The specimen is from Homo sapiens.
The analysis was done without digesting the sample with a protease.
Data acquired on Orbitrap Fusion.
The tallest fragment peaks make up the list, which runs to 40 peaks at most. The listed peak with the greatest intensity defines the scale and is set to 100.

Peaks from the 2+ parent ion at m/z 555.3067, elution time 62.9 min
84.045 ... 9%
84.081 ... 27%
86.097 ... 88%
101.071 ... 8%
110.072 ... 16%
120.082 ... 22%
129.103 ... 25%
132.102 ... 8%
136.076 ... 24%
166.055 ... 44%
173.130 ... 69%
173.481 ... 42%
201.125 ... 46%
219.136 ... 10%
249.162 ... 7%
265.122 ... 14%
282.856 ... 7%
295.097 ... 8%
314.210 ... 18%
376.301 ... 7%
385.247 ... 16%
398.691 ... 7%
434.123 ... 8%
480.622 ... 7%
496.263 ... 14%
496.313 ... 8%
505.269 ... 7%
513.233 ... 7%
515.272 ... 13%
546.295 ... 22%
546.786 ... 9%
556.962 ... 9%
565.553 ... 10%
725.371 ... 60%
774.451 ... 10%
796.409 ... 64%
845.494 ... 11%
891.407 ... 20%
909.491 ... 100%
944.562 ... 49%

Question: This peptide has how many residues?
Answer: It contains 11 residues.

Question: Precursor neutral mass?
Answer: The expression (m/z − 1.00728) × 2 evaluates to 1108.599 Da.

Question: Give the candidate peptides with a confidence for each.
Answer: SLLAGKGFAVM[Oxidation], 0.99

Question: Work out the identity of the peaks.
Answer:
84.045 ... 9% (unassigned)
84.081 ... 27% (immonium K-17)
86.097 ... 88% (immonium L/I)
101.071 ... 8% (unassigned)
110.072 ... 16% (unassigned)
120.082 ... 22% (immonium F)
129.103 ... 25% (unassigned)
132.102 ... 8% (unassigned)
136.076 ... 24% (unassigned)
166.055 ... 44% (y1)
173.130 ... 69% (a2)
173.481 ... 42% (unassigned)
201.125 ... 46% (b2)
219.136 ... 10% (unassigned)
249.162 ... 7% (unassigned)
265.122 ... 14% (y2)
282.856 ... 7% (unassigned)
295.097 ... 8% (unassigned)
314.210 ... 18% (b3)
376.301 ... 7% (unassigned)
385.247 ... 16% (b4)
398.691 ... 7% (unassigned)
434.123 ... 8% (unassigned)
480.622 ... 7% (unassigned)
496.263 ... 14% (unassigned)
496.313 ... 8% (unassigned)
505.269 ... 7% (unassigned)
513.233 ... 7% (unassigned)
515.272 ... 13% (unassigned)
546.295 ... 22% (unassigned)
546.786 ... 9% (unassigned)
556.962 ... 9% (unassigned)
565.553 ... 10% (unassigned)
725.371 ... 60% (y7)
774.451 ... 10% (b8)
796.409 ... 64% (y8)
845.494 ... 11% (b9)
891.407 ... 20% (unassigned)
909.491 ... 100% (y9)
944.562 ... 49% (b10)

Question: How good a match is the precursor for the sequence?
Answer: The theoretical m/z is 555.3048, which gives an error of +3.4 ppm.

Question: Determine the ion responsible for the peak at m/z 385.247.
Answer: The peak at m/z 385.247 is assigned to b4, which represents the first 4 residues (SLLA), charge 1+.

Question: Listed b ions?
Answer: b2, b3, b4, b8, b9 and b10.